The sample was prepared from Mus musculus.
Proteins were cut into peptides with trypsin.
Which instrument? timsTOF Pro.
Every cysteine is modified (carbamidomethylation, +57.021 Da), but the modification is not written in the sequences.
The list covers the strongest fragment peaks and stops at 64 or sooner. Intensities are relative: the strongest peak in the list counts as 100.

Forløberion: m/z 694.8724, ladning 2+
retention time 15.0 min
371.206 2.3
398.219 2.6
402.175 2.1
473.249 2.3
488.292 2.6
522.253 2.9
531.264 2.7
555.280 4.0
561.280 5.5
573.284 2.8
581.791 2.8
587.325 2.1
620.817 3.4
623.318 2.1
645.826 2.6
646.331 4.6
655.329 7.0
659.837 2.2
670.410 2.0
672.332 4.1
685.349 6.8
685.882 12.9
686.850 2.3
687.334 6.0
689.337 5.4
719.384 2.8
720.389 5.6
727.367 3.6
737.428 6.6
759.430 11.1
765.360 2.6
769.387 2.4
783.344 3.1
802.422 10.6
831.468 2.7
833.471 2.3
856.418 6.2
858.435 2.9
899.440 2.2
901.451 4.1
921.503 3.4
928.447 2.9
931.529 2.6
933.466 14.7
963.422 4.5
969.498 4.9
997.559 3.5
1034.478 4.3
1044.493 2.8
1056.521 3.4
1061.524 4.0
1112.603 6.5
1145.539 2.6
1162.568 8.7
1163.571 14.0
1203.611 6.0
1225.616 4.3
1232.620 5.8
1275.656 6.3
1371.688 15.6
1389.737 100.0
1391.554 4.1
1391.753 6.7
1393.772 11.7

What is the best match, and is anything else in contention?
IITQMLQYHNK (confidence 0.99)

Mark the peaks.
y3 398.22, y4 561.28, y5 689.34, y6 802.42, y7 933.47, y8 1061.52, y8^2+ 531.26, y9 1162.57, y9^2+ 581.79, y10 1275.66, b5 587.33, y8-17 1044.49, y9-17 1145.54, y9-17^2+ 573.28, b10-17 1225.62

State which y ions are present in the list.
y3, y4, y5, y6, y7, y8, y9 and y10.

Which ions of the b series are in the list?
b5.